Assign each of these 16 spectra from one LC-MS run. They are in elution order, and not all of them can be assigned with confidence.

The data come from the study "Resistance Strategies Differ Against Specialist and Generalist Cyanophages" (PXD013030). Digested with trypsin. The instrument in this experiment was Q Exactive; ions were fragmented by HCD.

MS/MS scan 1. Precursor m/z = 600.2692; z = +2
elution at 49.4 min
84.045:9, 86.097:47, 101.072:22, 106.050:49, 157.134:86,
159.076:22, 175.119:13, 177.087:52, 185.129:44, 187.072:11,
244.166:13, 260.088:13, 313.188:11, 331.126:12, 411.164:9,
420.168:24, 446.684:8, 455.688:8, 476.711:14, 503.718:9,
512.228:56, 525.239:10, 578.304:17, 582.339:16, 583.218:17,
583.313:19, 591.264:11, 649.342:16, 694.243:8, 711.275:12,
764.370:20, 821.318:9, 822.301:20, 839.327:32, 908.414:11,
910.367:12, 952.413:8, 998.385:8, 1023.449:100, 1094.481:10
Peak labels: 84.05 (Imm-E-H2O), 86.10 (Imm-L/I), 101.07 (Imm-Q), 106.05 (y1), 157.13 (a2), 185.13 (b2), 313.19 (b3), 331.13 (y3-H2O), 411.16 (int(HADS)), 578.30 (b5), 591.26 (prec-H2O^2), 649.34 (b6), 764.37 (b7), 998.39 (y9-NH3), 1094.48 (b10)
Likeliest peptide: ALQQHADSENS
Estimated probability: 85%
Molecular formula: C47H74N16O21
Bonds covered: 6 of 10

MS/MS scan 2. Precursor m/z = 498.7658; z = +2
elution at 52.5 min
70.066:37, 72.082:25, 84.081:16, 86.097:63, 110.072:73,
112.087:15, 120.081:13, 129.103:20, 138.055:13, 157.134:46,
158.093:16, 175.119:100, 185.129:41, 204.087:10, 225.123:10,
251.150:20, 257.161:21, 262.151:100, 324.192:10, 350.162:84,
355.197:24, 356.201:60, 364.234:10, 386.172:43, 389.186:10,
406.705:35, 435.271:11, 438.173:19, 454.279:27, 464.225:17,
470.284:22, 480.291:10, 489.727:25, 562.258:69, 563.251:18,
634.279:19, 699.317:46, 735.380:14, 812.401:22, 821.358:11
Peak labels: no assignments
Likeliest peptide: unidentified

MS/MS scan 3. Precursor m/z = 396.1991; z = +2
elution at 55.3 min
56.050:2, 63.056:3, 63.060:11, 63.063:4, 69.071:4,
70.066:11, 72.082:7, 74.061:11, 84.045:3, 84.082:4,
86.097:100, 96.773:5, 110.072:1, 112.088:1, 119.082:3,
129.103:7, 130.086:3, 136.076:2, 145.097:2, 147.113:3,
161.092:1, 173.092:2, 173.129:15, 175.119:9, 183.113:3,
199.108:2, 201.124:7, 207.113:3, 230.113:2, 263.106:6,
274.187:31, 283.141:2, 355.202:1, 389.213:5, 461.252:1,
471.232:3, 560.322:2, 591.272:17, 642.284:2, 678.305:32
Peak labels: 72.08 (Imm-V), 86.10 (Imm-L/I), 112.09 (Imm-R-NH3), 173.13 (a2), 175.12 (y1), 183.11 (b2-H2O), 201.12 (b2), 274.19 (y2), 389.21 (y3), 591.27 (y5), 678.31 (y6)
Likeliest peptide: ISSDDVR
Estimated probability: 75%

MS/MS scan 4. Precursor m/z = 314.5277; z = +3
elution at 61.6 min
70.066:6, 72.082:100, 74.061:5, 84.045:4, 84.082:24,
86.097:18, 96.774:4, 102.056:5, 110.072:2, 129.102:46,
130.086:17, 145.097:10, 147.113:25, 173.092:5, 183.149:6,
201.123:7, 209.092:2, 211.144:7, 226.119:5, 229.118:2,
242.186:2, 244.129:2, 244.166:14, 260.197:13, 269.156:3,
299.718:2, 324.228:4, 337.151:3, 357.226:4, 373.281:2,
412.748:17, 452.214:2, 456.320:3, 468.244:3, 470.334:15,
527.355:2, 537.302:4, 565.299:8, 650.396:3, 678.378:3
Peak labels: 70.07 (Imm-P), 74.06 (y1^2), 84.08 (Imm-K-NH3), 86.10 (Imm-L/I), 129.10 (y1-H2O), 130.09 (y1-NH3), 147.11 (y1), 226.12 (b2-H2O), 242.19 (y2-H2O), 244.13 (b2), 260.20 (y2), 324.23 (int(PLI)), 373.28 (y3), 470.33 (y4)
Likeliest peptide: KDLDPLIK
Estimated probability: 95%
Molecular formula: C43H76N10O13
Bonds covered: 5 of 7

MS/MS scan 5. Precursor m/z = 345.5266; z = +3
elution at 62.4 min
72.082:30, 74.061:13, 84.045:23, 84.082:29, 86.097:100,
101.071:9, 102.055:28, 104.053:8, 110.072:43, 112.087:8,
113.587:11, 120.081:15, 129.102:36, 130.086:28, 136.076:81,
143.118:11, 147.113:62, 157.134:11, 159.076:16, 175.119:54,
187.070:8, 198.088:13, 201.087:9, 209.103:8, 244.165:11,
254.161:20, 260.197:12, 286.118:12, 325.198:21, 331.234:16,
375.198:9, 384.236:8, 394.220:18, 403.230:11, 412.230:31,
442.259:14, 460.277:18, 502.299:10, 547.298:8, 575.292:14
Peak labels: no assignments
Likeliest peptide: none found

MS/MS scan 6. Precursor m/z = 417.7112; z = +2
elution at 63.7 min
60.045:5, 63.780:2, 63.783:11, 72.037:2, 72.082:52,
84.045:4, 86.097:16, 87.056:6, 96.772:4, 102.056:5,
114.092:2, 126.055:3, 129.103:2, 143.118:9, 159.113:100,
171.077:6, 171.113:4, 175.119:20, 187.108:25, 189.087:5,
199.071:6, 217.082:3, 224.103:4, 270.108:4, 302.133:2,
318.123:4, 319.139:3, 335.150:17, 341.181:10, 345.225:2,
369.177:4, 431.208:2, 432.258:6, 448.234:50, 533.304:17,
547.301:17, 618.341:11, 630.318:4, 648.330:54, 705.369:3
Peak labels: 60.05 (Imm-S), 72.08 (Imm-V), 84.05 (Imm-E-H2O), 86.10 (Imm-L/I), 102.06 (a1), 143.12 (int(AV-CO)), 171.11 (int(AV)), 175.12 (y1), 189.09 (a2), 199.07 (b2-H2O), 217.08 (b2), 270.11 (b3-H2O), 318.12 (y2-NH3), 335.15 (y2), 369.18 (b4-H2O), 431.21 (y3-NH3), 448.23 (y3), 547.30 (y4), 618.34 (y5), 705.37 (y6)
Likeliest peptide: ESAVLC[Carbamidomethyl]R
Estimated probability: 99%
Molecular formula: C33H59N11O12S
Bonds covered: 6 of 6

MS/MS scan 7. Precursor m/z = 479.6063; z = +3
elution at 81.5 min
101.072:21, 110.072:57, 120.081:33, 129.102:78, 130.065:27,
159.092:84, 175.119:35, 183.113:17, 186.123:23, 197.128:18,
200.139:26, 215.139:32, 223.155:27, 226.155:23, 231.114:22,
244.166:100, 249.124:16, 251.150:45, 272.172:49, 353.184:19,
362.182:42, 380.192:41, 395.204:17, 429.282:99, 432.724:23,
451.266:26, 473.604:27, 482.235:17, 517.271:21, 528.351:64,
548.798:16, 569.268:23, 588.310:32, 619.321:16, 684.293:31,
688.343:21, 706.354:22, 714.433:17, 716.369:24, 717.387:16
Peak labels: 101.07 (a1), 110.07 (Imm-H), 129.10 (y1-H2O), 159.09 (Imm-W), 186.12 (int(GK)), 200.14 (a2), 223.16 (int(IH-CO)), 226.16 (y2-H2O), 244.17 (y2), 251.15 (int(IH)), 353.18 (b7-H2O^2), 429.28 (y4), 473.60 (prec-H2O^3), 528.35 (y5), 548.80 (y10^2), 619.32 (b6-NH3), 706.35 (b7-NH3), 714.43 (y6)
Likeliest peptide: QVIHGTSWVGKPK
Estimated probability: 90%
Molecular formula: C66H105N19O17
Bonds covered: 5 of 12

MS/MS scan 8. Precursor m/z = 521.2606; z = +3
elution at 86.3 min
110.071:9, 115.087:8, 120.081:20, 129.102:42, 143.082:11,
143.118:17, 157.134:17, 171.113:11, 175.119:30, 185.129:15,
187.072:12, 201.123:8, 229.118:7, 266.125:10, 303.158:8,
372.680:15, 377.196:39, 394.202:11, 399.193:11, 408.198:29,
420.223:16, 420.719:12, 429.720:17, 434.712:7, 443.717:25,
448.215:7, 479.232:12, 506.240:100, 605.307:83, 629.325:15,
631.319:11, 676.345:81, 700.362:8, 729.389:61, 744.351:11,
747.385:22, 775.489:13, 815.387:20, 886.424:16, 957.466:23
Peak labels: no assignments
Likeliest peptide: not identified

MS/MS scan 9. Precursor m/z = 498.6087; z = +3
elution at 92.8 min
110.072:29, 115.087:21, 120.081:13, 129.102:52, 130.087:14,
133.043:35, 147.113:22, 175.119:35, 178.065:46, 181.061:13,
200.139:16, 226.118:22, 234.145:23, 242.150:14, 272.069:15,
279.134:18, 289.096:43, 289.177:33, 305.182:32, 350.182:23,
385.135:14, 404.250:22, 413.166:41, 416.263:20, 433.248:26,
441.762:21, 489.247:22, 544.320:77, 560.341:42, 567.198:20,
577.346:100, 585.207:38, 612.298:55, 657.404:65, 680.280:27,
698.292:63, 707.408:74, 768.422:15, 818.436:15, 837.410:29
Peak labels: no assignments
Likeliest peptide: no confident match

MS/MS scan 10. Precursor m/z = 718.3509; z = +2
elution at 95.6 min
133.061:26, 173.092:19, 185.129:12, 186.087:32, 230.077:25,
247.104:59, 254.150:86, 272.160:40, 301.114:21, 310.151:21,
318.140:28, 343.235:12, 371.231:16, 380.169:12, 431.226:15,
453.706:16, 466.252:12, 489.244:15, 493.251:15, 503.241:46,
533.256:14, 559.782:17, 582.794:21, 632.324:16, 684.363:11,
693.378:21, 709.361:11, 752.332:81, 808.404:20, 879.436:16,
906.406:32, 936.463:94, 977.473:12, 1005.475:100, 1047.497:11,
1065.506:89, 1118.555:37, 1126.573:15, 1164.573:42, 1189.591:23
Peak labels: no assignments
Likeliest peptide: not identified

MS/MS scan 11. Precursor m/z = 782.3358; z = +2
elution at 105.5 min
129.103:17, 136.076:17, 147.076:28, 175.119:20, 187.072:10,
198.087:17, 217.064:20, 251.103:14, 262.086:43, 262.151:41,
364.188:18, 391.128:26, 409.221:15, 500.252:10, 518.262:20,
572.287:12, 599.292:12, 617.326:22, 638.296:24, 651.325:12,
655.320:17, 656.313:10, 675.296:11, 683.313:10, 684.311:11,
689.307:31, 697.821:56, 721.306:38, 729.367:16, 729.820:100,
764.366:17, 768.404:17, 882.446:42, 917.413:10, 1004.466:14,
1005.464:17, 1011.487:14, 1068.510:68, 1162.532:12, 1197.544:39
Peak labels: no assignments
Likeliest peptide: not identified

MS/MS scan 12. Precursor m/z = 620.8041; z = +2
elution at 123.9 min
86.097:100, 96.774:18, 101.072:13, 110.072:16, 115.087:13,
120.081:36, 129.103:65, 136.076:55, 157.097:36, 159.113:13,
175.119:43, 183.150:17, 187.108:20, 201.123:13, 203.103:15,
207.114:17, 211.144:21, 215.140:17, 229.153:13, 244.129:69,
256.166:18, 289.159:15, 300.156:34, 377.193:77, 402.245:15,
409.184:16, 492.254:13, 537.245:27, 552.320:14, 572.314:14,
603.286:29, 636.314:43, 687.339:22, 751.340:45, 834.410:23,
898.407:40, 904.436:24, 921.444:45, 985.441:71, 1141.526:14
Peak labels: 101.07 (Imm-Q), 120.08 (Imm-F), 129.10 (a2), 157.10 (b2), 175.12 (y1), 244.13 (int(GVS)), 256.17 (b3), 409.18 (y3), 537.25 (y4), 572.31 (y5-CH4SO), 636.31 (y5), 687.34 (y6-CH4SO), 751.34 (y6), 834.41 (y7-CH4SO), 898.41 (y7), 921.44 (y8-CH4SO), 985.44 (y8), 1141.53 (y10)
Likeliest peptide: VGVSFDVQSM[Oxidation]R
Estimated probability: 99%
Molecular formula: C52H85N15O18S
Bonds covered: 9 of 10

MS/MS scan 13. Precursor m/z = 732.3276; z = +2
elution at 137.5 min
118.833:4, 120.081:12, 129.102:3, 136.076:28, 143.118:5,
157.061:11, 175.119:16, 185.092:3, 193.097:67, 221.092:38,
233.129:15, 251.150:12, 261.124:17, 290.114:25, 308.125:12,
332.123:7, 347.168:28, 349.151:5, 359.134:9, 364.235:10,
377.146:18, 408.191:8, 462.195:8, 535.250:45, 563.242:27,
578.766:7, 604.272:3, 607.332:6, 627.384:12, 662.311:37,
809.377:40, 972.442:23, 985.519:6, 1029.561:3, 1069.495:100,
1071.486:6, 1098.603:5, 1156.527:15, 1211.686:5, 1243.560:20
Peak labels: no assignments
Likeliest peptide: none found

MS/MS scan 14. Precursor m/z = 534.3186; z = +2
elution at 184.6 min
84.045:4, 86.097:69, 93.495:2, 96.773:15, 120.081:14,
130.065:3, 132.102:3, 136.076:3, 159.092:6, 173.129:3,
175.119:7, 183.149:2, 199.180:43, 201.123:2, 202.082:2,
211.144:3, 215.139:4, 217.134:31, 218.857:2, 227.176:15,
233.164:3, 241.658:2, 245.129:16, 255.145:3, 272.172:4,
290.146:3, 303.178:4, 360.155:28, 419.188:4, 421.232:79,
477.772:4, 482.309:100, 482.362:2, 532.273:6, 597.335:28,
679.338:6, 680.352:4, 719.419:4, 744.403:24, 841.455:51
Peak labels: 86.10 (Imm-L/I), 120.08 (Imm-F), 175.12 (y1), 183.15 (int(LP-CO)), 199.18 (a2), 211.14 (int(LP)), 217.13 (int(PF-CO)), 227.18 (b2), 241.66 (y4^2), 245.13 (int(PF)), 255.15 (y2-NH3), 272.17 (y2), 360.16 (int(PFD)), 421.23 (y7^2), 477.77 (y8^2), 482.31 (y4), 597.34 (y5), 744.40 (y6), 841.46 (y7)
Likeliest peptide: ILPFDPLPR
Estimated probability: 99%
Molecular formula: C52H82N12O12
Bonds covered: 7 of 8

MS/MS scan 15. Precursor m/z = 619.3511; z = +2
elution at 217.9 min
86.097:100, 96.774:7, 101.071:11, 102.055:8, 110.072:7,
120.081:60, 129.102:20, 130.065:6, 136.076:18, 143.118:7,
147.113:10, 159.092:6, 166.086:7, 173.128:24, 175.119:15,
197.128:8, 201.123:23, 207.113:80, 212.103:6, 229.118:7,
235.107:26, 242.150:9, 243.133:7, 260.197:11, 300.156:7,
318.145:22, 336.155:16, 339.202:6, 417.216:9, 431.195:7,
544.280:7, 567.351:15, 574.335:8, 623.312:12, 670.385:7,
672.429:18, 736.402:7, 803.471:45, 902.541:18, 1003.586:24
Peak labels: 86.10 (Imm-L/I), 120.08 (Imm-F), 129.10 (y1-H2O), 147.11 (y1), 173.13 (int(TV-CO)), 201.12 (int(TV)), 207.11 (a2), 229.12 (int(DL)), 235.11 (b2), 260.20 (y2), 300.16 (int(ADL)), 318.15 (b3-H2O), 336.16 (b3), 417.22 (b4-H2O), 431.20 (int(MADL)), 672.43 (y6), 803.47 (y7), 902.54 (y8), 1003.59 (y9)
Likeliest peptide: SFTVMADLILK
Estimated probability: 95%
Molecular formula: C57H96N12O16S
Bonds covered: 6 of 10

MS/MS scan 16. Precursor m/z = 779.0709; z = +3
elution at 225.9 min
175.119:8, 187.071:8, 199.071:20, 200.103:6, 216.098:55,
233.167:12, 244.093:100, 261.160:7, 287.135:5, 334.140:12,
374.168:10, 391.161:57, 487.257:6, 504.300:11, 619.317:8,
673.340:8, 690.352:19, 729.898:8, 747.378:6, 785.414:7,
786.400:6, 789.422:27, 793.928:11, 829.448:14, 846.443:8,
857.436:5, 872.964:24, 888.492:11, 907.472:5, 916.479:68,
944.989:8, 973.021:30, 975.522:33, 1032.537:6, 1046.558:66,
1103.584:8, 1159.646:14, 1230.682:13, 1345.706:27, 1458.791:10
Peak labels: no assignments
Likeliest peptide: no confident match